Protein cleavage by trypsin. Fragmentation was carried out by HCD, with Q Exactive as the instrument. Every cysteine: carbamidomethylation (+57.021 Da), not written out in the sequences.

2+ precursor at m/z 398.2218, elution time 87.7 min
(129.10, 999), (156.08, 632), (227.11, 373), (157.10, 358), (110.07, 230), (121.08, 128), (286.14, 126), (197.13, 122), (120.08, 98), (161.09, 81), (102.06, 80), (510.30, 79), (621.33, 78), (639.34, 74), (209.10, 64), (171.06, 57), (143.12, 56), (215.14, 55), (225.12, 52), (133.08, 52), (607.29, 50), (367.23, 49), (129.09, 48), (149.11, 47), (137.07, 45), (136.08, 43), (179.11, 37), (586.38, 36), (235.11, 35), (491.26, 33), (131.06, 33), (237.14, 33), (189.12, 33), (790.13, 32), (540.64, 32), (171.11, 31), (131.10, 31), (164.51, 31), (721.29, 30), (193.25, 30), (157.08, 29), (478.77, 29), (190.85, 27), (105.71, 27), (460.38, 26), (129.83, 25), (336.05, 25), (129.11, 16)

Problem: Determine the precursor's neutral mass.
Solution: Taking the proton mass 1.00728 off the m/z and then multiplying by 2 gives 794.429 Da.

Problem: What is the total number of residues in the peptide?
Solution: 8 residues in total.

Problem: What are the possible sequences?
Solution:
  GVEIGLAH (90%)

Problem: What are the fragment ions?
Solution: 129.10 [a2], 156.08 [y1], 227.11 [y2], 157.10 [b2], 110.07 [Imm-H], 286.14 [b3], 102.06 [Imm-E], 510.30 [y5], 621.33 [y6-H2O], 639.34 [y6], 209.10 [y2-H2O], 143.12 [IG-CO internal], 171.11 [IG internal]

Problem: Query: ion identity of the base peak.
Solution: m/z 129.10 is a2: the first 2 residues (GV), charge 1+, minus CO.

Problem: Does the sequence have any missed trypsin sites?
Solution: No site was missed.

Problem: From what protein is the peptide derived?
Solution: Photosystem I reaction center subunit XI, chloroplastic (LOC112282532, A0A2K1KIF2), residues 110 to 117; the same sequence is also encoded elsewhere (other genes: 3).

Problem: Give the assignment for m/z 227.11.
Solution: m/z 227.11 is identified as y2, representing the last 2 residues (AH), charge 1+.